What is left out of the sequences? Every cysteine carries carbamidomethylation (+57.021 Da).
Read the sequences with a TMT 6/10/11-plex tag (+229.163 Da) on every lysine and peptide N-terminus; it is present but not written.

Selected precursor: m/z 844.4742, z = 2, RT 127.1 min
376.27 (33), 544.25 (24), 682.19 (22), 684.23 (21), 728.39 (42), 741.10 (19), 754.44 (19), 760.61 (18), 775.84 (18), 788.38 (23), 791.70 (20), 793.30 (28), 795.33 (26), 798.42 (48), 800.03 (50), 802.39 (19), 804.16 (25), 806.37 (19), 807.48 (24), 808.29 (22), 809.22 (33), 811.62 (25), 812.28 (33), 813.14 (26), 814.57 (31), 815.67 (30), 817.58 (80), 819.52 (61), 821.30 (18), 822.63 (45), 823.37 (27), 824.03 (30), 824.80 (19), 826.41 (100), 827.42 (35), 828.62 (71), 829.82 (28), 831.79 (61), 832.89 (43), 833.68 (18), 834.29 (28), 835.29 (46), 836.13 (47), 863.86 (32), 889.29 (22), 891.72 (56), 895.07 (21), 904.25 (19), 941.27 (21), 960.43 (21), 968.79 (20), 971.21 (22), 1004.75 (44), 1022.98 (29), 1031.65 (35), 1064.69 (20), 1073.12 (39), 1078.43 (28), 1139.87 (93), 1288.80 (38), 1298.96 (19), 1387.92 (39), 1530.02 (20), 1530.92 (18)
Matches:
1. AVGSIAYLFFTNR, high
Calculated mass: 1686.9296 Da; Protein match: Low-density lipoprotein receptor (LDLR, P01130); Location: 394-406; Precursor neutral mass: 1686.934 Da
Marked peaks: 835.29 p-H2O++, 891.72 b7, 1004.75 b8, 1031.65 y8, 1288.80 y11, 1298.96 b10, 1387.92 y12

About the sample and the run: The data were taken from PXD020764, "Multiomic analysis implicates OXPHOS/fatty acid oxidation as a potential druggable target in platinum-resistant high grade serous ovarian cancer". The sample analysed here came from Homo sapiens. Paired high grade serous ovarian cancer cell lines taken from three patients before and after acquiring platinum resistance were treated with carboplatin (8 and 24 hours) or vehicle, in biological triplicate, and profiled by multiomics to find pathways linked to resistance. These runs are the acetylome of the cell lines, multiplexed as six TMT-10plex groups, each with a pooled bridge channel. Experimental condition: material: cells; health: high grade serous ovarian cancer; extract: acetyl-lysine peptide enrichment (acetylome); multiplexed conditions: cell line pairs (platinum-sensitive and resistant), carboplatin 8 h, 24 h or vehicle, plus bridge channel. Digestion: trypsin. Fragmentation was carried out by CID, with Orbitrap Fusion as the instrument. Expect fragment mass errors of up to 0.5 m/z.